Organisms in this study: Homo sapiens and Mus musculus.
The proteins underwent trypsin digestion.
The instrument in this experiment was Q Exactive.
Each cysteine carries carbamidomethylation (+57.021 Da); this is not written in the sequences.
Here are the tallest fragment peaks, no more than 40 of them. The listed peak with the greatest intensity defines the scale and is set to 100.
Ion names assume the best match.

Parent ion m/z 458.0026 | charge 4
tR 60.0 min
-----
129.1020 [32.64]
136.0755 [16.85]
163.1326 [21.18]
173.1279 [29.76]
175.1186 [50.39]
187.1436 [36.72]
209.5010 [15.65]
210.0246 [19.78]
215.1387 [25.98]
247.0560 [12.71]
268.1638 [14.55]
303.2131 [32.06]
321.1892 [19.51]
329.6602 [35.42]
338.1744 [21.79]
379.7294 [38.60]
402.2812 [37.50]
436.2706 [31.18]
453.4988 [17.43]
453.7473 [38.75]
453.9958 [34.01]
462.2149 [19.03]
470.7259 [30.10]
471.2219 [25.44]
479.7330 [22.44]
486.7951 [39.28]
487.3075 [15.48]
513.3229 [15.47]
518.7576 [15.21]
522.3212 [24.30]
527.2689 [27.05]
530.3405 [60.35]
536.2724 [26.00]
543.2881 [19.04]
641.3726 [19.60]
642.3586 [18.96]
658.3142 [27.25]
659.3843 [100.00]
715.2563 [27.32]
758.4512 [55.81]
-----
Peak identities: 175.1186 is y1; 303.2131 is y2; 402.2812 is y3; 530.3405 is y4; 659.3843 is y5; 758.4512 is y6; 379.7294 is y6++; 436.2706 is y7++; 486.7951 is y8++; 543.2881 is b4; 658.3142 is b5; 329.6602 is b5++; 479.7330 is b8++; 536.2724 is b9++; 641.3726 is y5-H2O; 642.3586 is y5-NH3; 321.1892 is y5-H2O++; 470.7259 is b8-H2O++; 471.2219 is b8-NH3++; 527.2689 is b9-H2O++; 453.4988 is parent-H2O++++; 453.7473 is parent-NH3++++; 187.1436 is int. TL-CO; 215.1387 is int. TL; 453.9958 is parent-NH3++++ 13C
Peptide matches:
1. RKEEDQATLVEQVKR, almost certain, 99%
Precursor error: +0.6 ppm
Intensity explained: 74%
Cleavages seen: 10 of 14
Measured neutral mass: 1827.981 Da
Order not fixed by the main ion series: R1-E4, Q6-A7